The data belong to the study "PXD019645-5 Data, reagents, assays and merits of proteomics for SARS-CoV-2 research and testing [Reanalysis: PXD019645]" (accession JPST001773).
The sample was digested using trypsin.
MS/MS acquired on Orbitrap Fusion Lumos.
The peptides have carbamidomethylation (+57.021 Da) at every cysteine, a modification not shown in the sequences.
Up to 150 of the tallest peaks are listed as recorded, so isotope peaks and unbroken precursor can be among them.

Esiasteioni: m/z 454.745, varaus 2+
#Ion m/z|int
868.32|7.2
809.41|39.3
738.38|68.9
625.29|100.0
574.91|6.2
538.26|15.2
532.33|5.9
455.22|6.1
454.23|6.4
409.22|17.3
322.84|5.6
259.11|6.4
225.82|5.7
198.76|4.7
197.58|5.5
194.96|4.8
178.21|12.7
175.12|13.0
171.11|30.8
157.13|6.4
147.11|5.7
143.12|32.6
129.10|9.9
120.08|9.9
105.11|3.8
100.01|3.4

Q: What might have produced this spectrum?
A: VAISEFSR - 99%

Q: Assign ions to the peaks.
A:
625.29	y5
738.38	y6
809.41	y7
143.12	a2
171.11	b2
409.22	y3
538.26	y4
175.12	y1
120.08	immonium F

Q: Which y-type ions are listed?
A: y1, y3, y4, y5, y6 and y7.

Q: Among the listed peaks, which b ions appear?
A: b2.

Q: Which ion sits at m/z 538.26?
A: m/z 538.26 is assigned as y4, that is, the last 4 residues (EFSR), charge 1+.

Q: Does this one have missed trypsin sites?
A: None present.